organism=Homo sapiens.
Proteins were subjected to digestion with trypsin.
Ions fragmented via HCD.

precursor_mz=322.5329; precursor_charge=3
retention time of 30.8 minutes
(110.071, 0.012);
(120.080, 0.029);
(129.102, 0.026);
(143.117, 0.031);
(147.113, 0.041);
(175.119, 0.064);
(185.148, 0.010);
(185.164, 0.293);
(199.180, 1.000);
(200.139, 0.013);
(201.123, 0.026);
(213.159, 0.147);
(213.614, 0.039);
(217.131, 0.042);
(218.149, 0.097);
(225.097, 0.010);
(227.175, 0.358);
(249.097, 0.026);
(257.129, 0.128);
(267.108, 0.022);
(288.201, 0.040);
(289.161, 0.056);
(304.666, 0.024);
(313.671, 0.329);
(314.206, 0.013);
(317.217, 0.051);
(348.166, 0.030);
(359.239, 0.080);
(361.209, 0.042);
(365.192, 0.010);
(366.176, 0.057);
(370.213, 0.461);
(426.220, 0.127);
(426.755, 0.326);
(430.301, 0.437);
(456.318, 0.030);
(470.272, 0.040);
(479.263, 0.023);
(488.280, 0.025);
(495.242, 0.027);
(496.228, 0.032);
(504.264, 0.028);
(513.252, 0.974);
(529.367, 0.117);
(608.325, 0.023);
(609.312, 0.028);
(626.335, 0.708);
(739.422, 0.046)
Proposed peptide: ILIISHNR - confident
PTMs: none; Formula: C43H76N14O11; Calculated monoisotopic mass: 964.5818 Da; Mass error: -5.1 ppm; Explained intensity: 74%; Protein match: Toll-like receptor 1 (TLR1, Q15399); Residues whose order the peaks leave open: none
Fragment assignments: y1 (175.119) | y2 (289.161) | y3 (426.220) | y3++ (213.614) | y4 (513.252) | y4++ (257.129) | y5 (626.335) | y5++ (313.671) | y6 (739.422) | y6++ (370.213) | y7++ (426.755) | b2 (227.175) | y4-H2O (495.242) | y4-NH3 (496.228) | y5-H2O (608.325) | y5-NH3 (609.312) | y5-H2O++ (304.666) | y6-H2O++ (361.209) | a2 (199.180) | int(IS) (201.123) | int(SH) (225.097) | int(IIS) (314.206) | imm(H) (110.071)